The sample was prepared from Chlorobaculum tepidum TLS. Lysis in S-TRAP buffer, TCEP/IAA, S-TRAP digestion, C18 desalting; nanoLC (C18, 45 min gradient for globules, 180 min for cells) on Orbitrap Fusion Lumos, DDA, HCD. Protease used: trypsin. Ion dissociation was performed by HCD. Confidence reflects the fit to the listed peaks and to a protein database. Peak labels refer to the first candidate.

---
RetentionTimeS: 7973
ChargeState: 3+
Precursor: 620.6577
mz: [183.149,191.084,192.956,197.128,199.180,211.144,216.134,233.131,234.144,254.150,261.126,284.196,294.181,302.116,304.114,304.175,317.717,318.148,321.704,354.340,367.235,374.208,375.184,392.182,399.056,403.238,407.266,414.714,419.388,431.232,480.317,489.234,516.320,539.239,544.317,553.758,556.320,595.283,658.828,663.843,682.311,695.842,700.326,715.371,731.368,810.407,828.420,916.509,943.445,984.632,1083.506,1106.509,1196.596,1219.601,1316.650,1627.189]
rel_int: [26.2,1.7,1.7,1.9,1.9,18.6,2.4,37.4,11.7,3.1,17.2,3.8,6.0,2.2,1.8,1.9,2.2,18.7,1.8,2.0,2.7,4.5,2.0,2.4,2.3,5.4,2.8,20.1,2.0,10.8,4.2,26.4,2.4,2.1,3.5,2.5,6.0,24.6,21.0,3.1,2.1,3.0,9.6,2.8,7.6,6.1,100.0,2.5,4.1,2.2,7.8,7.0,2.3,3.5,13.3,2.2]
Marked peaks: 234.144 (y2 +SK) | 731.368 (y6) | 828.420 (y7 +P) | 414.714 (y7 2+) | 943.445 (y8 +D) | 1106.509 (y9 +Y) | 553.758 (y9 2+) | 1219.601 (y10 +L) | 1316.650 (y11 +P) | 658.828 (y11 2+) | 715.371 (y12 2+ +I) | 261.126 (b2 +M[Oxidation]I) | 318.148 (b3 +G) | 431.232 (b4 +L) | 544.317 (b5 +I) | 216.134 (y2-H2O) | 810.407 (y7-H2O) | 197.128 (b2-CH4SO) | 254.150 (b3-CH4SO) | 367.235 (b4-CH4SO) | 480.317 (b5-CH4SO) | 233.131 (a2) | 403.238 (a4) | 516.320 (a5) | 183.149 (IP-CO internal) | 211.144 (IP internal) | 284.196 (IGL internal) | 374.208 (PLY internal) | 392.182 (LYD internal) | 489.234 (PLYD internal) | 595.283 (PPRED internal) | 682.311 (PPREDS internal)
Candidate: M[Oxidation]IGLIPLYDPPREDSK, confident
PTMs: oxidation on M1; Calculated monoisotopic mass: 1858.9499 Da; Share of listed intensity explained: 85%; Backbone bonds with an ion: 10 of 15; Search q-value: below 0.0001; Stretches of unproven order: M1-I2, P11-D14, S15-K16